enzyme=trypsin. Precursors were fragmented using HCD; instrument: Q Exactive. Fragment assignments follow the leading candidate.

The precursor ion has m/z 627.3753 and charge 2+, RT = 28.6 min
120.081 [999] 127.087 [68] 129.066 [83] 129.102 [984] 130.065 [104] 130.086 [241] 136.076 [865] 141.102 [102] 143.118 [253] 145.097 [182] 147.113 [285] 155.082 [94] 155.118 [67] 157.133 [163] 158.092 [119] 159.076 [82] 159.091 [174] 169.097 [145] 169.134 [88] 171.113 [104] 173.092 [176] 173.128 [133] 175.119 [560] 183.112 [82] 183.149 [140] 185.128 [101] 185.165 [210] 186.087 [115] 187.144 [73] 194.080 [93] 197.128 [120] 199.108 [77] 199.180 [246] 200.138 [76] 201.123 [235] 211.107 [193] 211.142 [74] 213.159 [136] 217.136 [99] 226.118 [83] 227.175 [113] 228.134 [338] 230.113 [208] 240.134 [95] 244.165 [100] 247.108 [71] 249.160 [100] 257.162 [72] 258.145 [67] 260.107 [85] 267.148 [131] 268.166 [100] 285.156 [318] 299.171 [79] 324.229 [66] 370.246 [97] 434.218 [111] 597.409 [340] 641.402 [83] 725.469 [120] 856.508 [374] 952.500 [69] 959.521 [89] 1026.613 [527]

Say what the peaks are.
y1 at 175.119; y9 at 1026.613; y7 at 856.508; y5 at 597.409; b2 at 228.134; b3 at 285.156; b2-NH3 at 211.107; b3-H2O at 267.148; y6 at 725.469; y1-NH3 at 158.092; y3-NH3 at 370.246; internal QGI at 299.171; a2 at 200.138; a3 at 257.162; internal PIL at 324.229

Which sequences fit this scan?
VQGIMQPILVR
Match confidence: high, 99%

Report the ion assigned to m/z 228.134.
The peak at m/z 228.134 is assigned to b2, which represents the first 2 residues (VQ), charge 1+.